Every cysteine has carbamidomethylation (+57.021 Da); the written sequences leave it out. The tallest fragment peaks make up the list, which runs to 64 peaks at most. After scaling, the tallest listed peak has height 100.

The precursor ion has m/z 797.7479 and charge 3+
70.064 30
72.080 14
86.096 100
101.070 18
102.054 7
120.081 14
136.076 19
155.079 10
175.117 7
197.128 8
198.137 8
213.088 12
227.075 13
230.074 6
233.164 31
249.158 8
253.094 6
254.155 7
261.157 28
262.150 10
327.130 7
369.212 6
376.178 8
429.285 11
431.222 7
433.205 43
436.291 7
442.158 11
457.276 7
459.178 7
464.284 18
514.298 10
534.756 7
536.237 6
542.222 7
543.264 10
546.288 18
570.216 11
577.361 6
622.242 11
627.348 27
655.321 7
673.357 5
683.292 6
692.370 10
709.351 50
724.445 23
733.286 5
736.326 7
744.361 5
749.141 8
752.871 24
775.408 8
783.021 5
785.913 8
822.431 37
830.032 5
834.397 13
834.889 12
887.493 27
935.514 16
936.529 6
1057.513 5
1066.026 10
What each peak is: 70.064 immonium P, 72.080 immonium V, 86.096 immonium L/I, 101.070 immonium Q, 120.081 immonium F, 136.076 immonium Y, 155.079 int GP, 197.128 int PV, 213.088 int PD, 230.074 int DN, 233.164 a2, 261.157 b2, 327.130 int PDN, 376.178 y3, 429.285 a4, 433.205 y4, 457.276 b4, 464.284 int PVGPI, 514.298 b5, 546.288 y5, 570.216 int PDNDQ, 627.348 int PVGPIY, 683.292 int PDNDQL, 709.351 y6, 724.445 b7, 744.361 y13-NH3²⁺, 752.871 y13²⁺, 822.431 y7, 834.397 y14²⁺, 887.493 b8, 935.514 y8, 1057.513 y19-NH3²⁺, 1066.026 y19²⁺
Proposed sequence: FLPVGPIYPDNDQLIYIGNDK
Confidence: 0.99
Other candidates: n/a
Modifications: none
Formula: C112H167N25O33
Calculated monoisotopic mass: 2390.2158 Da
Explained intensity: 74%
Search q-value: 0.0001
Source protein: Nitrous-oxide reductase (nosZ, I3R9L6)
Residues: 492-512

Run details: The analysed material came from Haloferax mediterranei ATCC 33500. Experimental condition: strain: R-4 (ATCC 33500); material: membrane fraction (detergent micelles); genotype: wild type; treatment: anaerobic with 50 mM nitrate (denitrifying); time: 6 days anaerobic incubation; medium: 20% salt water with 0.5% yeast extract; extract: Triton X-100 solubilised membrane proteins; method: reversed-phase peptide LC, positive ESI QTOF, Auto MS/MS. The digesting enzyme was trypsin. The technique used to fragment the peptides was CID.